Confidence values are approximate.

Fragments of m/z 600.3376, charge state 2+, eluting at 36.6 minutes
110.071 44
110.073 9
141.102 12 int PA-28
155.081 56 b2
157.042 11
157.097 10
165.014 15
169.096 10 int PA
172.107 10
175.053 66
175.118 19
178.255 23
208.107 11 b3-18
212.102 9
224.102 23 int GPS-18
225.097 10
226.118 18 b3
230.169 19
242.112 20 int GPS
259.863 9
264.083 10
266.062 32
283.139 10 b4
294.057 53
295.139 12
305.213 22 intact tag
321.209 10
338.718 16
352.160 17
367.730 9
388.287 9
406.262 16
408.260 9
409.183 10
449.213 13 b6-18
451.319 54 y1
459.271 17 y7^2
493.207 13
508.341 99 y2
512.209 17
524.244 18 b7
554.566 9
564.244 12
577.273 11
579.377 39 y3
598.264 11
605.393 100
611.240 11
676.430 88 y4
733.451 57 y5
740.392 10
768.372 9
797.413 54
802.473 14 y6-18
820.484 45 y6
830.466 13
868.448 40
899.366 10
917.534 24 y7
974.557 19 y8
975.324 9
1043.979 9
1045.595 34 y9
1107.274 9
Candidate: GPAGPSGPAGK(tmtpro) - 0.99
Theoretical neutral mass: 1198.6631 Da
Precursor error: -2.0 ppm
Matched intensity: 47%
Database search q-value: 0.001
From protein: Collagen alpha-2(I) chain (COL1A2, P08123)
Position in protein: 1054-1064
Species: Homo sapiens
Measured neutral mass: 1198.661 Da
Residues whose order the peaks leave open: G1-P2

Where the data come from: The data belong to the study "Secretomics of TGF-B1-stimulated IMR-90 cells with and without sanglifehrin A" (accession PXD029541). Species sampled: Homo sapiens. Experimental condition: strain: IMR-90; material: lung fibroblast culture supernatant (secretome); method: TMT multiplexed, Orbitrap Fusion Lumos; extract: tryptic peptides. Protease for the digest: trypsin.